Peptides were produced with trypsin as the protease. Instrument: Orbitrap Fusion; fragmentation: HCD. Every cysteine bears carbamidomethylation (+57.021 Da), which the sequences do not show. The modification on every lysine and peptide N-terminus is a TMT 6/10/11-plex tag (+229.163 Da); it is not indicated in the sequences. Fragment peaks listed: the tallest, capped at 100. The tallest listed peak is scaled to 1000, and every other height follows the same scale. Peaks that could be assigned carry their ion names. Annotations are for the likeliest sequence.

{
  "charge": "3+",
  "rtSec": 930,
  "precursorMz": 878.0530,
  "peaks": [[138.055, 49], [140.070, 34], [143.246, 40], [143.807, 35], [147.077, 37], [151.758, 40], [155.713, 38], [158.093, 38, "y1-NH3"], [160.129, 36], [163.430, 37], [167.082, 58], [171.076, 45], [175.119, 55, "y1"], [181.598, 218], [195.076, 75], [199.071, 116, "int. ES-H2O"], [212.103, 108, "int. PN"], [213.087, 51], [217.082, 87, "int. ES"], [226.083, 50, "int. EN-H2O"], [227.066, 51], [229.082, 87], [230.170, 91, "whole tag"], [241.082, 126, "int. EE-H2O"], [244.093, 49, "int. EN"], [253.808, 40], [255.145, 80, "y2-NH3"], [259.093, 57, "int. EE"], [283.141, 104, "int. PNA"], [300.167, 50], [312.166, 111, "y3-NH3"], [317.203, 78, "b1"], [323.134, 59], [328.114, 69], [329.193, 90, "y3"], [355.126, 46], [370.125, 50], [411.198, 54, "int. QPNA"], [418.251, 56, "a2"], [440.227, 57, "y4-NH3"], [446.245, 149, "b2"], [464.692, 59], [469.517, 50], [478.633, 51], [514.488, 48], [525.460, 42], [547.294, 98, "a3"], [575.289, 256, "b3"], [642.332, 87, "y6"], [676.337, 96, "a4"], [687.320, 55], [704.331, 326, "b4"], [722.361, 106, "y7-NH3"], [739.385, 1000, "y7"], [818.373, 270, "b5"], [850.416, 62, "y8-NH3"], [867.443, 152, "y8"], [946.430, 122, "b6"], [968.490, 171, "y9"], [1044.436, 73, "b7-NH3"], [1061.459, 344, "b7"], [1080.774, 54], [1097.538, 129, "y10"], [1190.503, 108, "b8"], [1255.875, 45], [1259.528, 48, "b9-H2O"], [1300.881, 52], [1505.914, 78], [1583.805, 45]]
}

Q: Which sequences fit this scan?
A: SEEENQDESEEETQPNAQGPR - high

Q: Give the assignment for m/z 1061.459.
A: The peak at m/z 1061.459 comes from b7, that is, the first 7 residues (SEEENQD), charge 1+.

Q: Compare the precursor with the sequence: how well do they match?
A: The mass error is 0.0 ppm, as the calculated m/z is 878.0530.

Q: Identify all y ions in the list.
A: y1, y3, y6, y7, y8, y9 and y10.